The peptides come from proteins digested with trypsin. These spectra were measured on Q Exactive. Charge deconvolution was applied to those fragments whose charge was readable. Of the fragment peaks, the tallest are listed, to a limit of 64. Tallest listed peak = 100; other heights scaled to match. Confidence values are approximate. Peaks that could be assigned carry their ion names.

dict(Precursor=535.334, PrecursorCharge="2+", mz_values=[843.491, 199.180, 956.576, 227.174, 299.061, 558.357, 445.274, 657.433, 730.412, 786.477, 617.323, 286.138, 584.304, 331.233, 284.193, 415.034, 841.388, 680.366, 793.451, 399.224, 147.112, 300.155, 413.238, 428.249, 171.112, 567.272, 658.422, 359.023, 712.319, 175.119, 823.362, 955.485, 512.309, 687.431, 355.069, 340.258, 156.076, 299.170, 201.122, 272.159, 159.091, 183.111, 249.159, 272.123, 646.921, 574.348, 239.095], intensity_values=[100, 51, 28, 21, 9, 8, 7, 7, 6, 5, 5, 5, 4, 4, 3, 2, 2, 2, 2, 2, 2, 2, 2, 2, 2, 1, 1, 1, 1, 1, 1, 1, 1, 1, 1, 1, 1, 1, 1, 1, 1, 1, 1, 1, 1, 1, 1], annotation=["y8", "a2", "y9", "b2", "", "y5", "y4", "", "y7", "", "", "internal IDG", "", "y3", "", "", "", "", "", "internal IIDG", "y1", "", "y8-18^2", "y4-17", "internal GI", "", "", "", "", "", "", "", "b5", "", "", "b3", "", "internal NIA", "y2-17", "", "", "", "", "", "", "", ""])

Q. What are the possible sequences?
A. IIIDGINIAK
Probability correct: 0.99
Could also be: -